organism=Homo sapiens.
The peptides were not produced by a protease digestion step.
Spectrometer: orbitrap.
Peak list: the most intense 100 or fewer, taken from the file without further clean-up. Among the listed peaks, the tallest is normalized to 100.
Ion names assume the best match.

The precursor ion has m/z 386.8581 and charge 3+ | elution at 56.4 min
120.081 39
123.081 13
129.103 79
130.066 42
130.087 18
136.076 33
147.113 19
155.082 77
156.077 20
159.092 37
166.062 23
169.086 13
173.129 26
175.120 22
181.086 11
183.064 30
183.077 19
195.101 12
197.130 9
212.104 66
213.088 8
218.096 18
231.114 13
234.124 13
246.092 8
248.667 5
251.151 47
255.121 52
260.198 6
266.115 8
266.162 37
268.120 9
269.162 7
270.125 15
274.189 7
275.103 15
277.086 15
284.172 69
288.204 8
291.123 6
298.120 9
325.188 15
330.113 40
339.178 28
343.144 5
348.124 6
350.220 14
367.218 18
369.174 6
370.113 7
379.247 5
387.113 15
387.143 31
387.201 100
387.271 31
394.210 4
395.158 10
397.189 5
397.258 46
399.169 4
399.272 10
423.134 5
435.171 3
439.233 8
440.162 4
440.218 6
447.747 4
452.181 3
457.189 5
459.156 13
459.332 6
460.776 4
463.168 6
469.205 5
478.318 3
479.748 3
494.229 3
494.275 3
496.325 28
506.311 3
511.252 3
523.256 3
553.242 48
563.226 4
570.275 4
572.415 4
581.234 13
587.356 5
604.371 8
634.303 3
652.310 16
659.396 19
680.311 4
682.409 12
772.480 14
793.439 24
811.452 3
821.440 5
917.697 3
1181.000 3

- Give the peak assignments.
  147.113	y1
284.172	y2
397.258	y3
496.325	y4
248.667	y4^2
682.409	y5
811.452	y6
479.748	y7^2
348.124	b3
129.103	y1-H2O
130.087	y1-NH3
266.162	y2-H2O
379.247	y3-H2O
478.318	y4-H2O
793.439	y6-H2O
447.747	y7-CH4SO^2
183.077	b2-H2O
330.113	b3-H2O
459.156	b4-H2O
350.220	internal VIH
463.168	internal M(+15.99)EW
159.092	imm W

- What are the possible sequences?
  EAM(+15.99)EWVIHK, 0.99